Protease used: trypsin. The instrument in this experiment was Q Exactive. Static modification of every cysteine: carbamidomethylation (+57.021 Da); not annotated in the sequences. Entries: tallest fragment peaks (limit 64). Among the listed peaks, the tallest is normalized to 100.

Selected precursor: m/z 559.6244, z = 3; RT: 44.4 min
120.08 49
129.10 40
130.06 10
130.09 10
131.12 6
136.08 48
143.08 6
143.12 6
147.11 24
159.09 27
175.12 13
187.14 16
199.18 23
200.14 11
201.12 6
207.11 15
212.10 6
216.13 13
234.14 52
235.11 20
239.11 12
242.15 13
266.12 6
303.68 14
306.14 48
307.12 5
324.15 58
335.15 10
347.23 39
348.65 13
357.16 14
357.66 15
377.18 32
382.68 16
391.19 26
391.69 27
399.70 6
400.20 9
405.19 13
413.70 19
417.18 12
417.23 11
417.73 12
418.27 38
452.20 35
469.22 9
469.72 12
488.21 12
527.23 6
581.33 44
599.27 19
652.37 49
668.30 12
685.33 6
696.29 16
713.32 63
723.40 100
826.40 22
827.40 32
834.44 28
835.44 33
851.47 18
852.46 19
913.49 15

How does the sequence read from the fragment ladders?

Precursor record: m/z 559.6244 | charge 3+ | neutral mass 1675.851 Da.

y ions in order from the C-terminus, measured from water plus a proton (19.018):
y1 147.11: +128.09 = K
y2 234.14: +87.03 = S
y3 347.23: +113.09 = L/I
y4 418.27: +71.04 = A
y5 581.33: +163.06 = Y
y6 652.37: +71.04 = A
y7 723.40: +71.03 = A
y8 851.47: +128.07 = Q
Interval from the last y ion to the full peptide (MH+): 825.39 = a gap, not read here

The b series goes from the N-terminus, and its starting value is a proton (1.007):
b2 324.15: +323.14 = a gap that could be H + W
b3 452.20: +128.05 = Q
b4 599.27: +147.07 = F
b5 713.32: +114.05 = N
b6 826.40: +113.08 = L/I

Combined: [gap 323.14]QFNLQAAYALSK. These steps give only the mass of each gap. L stands for leucine or isoleucine, which have the same mass.

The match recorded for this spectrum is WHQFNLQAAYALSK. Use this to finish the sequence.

WH weighs 323.138, for the gap of 323.14.
Whole peptide: calculated 1675.847 Da, measured 1675.851.

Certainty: very strong
Peak identities: {"y1": 147.11, "y2": 234.14, "y3": 347.23, "y4": 418.27, "y5": 581.33, "y6": 652.37, "y7": 723.40, "y8": 851.47, "b2": 324.15, "b3": 452.20, "b4": 599.27, "b5": 713.32, "b5²⁺": 357.16, "b6": 826.40, "b6²⁺": 413.70, "y1-H2O": 129.10, "y1-NH3": 130.09, "y2-H2O": 216.13, "y4-NH3²⁺": 201.12, "y8-NH3": 834.44, "y8-H2O²⁺": 417.23, "b5-NH3": 696.29, "b5-NH3²⁺": 348.65, "b6-NH3²⁺": 405.19, "a5": 685.33, "internal AA": 143.08, "internal AY-CO": 207.11, "internal AY": 235.11, "internal LQ": 242.15, "internal HQ": 266.12, "internal AAY": 306.14, "internal AAYA": 377.18, "internal HQFN": 527.23, "immonium F": 120.08, "immonium Y": 136.08, "immonium W": 159.09}